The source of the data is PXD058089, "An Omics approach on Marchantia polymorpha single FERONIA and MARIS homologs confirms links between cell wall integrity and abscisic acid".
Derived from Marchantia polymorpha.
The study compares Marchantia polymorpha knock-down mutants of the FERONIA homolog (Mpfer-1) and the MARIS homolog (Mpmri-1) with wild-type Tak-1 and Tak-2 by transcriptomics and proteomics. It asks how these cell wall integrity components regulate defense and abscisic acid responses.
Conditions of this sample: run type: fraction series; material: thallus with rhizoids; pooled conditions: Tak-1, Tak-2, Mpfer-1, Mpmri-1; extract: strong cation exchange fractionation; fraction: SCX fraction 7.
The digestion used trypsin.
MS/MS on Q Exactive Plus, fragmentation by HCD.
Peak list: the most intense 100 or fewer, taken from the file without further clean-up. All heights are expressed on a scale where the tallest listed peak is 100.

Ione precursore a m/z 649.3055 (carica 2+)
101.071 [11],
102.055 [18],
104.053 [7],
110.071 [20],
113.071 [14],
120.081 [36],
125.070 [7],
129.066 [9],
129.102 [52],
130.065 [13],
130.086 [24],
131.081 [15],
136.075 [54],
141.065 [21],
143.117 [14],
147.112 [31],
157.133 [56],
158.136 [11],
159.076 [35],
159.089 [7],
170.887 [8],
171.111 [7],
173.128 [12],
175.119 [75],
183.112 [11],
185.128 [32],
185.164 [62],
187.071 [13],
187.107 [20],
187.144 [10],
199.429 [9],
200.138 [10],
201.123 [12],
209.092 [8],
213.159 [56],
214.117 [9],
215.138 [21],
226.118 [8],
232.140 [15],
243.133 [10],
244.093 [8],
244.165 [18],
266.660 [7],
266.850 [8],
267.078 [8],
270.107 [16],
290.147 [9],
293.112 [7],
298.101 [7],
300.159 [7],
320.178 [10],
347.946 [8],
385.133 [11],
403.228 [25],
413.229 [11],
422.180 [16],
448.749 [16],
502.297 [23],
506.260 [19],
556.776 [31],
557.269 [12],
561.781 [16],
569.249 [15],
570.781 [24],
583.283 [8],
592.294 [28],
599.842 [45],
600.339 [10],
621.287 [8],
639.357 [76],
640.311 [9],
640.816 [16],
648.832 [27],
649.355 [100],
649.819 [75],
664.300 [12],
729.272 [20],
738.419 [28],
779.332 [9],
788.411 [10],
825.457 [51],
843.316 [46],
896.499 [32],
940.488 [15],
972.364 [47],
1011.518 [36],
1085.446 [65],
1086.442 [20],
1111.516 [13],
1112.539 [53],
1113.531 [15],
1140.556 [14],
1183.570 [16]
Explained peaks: 102.055 [imm E], 120.081 [imm F], 175.119 [y(1)], 185.164 [a(2)], 213.159 [b(2)], 422.180 [y(3)], 569.249 [y(4)], 729.272 [y(5)], 843.316 [y(6)], 972.364 [y(7)], 1085.446 [y(8)], 1086.442 [y(8) iso1]
Best candidate: LVIENC(+57.02)FSC(+57.02)R
Estimated confidence: almost certain, 99%
Elemental formula: C54H88N16O17S2
Mass error: +0.7 ppm
Observed mass: 1296.596 Da
Order not shown by the fragments: L1-V2, S8-C9